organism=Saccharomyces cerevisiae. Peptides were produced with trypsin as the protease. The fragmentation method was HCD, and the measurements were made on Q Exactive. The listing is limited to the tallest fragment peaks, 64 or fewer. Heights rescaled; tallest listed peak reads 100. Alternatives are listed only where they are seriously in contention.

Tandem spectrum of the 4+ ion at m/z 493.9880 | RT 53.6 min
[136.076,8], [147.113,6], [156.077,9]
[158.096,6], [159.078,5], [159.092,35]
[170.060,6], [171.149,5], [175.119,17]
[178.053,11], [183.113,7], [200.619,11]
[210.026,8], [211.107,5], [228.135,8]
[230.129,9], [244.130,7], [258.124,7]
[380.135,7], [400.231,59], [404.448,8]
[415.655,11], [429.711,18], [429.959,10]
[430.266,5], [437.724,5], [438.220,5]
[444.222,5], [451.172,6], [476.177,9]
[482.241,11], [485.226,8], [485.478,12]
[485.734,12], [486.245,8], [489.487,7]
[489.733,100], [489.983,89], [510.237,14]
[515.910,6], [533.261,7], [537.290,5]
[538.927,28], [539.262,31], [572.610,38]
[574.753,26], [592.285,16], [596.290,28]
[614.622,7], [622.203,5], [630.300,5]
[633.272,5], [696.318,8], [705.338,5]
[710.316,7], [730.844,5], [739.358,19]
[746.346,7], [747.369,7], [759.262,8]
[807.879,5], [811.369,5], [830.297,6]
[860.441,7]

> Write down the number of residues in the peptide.
Residues: 16.

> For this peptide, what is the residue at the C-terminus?
Arginine, i.e. R.

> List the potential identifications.
WATHGRPEQVNC(+57.02)HPQR
Conf.: 99%

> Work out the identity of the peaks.
175.119: y1
400.231: y3
200.619: y3^2
537.290: y4
811.369: y6
739.358: y12^2
538.927: y13^3
404.448: y13^4
572.610: y14^3
429.711: y14^4
596.290: y15^3
258.124: b2
730.844: y12-17^2
630.300: b11-17^2
710.316: b12-17^2
230.129: a2
489.487: parent-18^4
489.733: parent-17^4
228.135: int(QV)
159.092: imm(W)
429.959: y14^4 isotope
489.983: parent-17^4 isotope
539.262: y13^3 isotope